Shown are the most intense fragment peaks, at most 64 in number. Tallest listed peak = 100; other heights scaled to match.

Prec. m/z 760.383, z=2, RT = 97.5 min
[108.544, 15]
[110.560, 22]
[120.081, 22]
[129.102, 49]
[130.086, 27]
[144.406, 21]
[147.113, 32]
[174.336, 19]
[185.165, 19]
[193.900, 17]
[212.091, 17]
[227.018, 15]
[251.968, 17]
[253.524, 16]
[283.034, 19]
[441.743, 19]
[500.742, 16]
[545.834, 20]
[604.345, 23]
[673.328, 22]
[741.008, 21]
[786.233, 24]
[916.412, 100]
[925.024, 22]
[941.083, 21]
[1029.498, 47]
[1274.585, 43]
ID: [Gln->pyro-Glu]-QIREYQDLMNVK, probability 60%; [Gln->pyro-Glu]-QLREYQDLMNVK, probability 30%
Neutral mass: 1518.751 Da
Fragment assignments (top candidate):
- 147.113: y1
- 604.345: y5
- 673.328: b5
- 916.412: b7
- 1029.498: b8
- 1274.585: b10
- 129.102: y1-18
- 130.086: y1-17

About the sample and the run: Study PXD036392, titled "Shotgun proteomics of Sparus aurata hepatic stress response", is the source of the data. Sample organism: Sparus aurata. The sample: material: liver; trial: overcrowding; time: 54 days. Enzyme used for proteolysis: trypsin. The peptides were measured on Q Exactive.